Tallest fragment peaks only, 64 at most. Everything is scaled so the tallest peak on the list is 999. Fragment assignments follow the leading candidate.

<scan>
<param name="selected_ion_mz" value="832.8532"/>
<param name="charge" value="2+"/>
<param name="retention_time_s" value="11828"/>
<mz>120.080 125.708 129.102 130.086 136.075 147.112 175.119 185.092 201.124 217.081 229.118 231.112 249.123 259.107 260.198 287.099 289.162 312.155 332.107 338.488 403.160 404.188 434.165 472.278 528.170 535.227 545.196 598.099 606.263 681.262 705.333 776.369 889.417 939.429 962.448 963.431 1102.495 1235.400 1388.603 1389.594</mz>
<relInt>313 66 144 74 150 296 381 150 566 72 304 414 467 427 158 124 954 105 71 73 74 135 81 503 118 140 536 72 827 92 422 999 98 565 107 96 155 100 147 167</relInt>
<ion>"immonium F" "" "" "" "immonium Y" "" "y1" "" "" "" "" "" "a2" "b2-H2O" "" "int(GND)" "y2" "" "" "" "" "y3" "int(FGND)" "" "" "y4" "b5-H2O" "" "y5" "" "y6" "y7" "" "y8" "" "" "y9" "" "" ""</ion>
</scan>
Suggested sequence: EFGNDYYAVAMDNR
Confidence in the match: almost certain
Modifications: none | Monoisotopic mass: 1663.6937 Da | Precursor error: -1.1 ppm | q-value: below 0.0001 | Measured neutral mass: 1663.692 Da | Order taken from the database: E1-D5

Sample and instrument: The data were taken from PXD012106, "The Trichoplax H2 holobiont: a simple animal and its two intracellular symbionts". Sample origin: Trichoplax sp. H2. Sample conditions: material: whole animals. Protease used: trypsin. Instrument = Q Exactive; fragmentation = HCD.